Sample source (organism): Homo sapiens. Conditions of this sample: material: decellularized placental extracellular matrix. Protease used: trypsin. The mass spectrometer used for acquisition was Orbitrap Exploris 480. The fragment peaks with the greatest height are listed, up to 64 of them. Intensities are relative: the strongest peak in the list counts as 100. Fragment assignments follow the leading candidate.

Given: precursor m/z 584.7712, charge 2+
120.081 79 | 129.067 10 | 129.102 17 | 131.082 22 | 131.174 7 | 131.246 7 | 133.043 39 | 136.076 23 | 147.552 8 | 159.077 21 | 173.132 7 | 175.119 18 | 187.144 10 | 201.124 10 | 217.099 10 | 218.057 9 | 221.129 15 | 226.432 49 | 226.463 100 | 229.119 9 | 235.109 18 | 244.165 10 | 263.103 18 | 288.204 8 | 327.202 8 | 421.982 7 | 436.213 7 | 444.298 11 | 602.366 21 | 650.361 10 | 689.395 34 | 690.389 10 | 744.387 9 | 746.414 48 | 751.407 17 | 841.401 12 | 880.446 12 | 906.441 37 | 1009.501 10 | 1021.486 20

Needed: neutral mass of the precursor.
With 1.00728 as the proton mass, (m/z − 1.00728) × 2 = 1167.528 Da.

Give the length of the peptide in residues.
The peptide is 11 residues long.

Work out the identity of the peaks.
{"immonium F": 120.081, "immonium C(cam)": 133.043, "y1": 175.119, "a2": 235.109, "b2": 263.103, "y2": 288.204, "y4": 444.298, "y6": 602.366, "y7": 689.395, "y8": 746.414, "y9": 906.441, "y10": 1021.486}

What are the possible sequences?
FDC(cam)GSGTGVLR 90%

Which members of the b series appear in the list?
b2.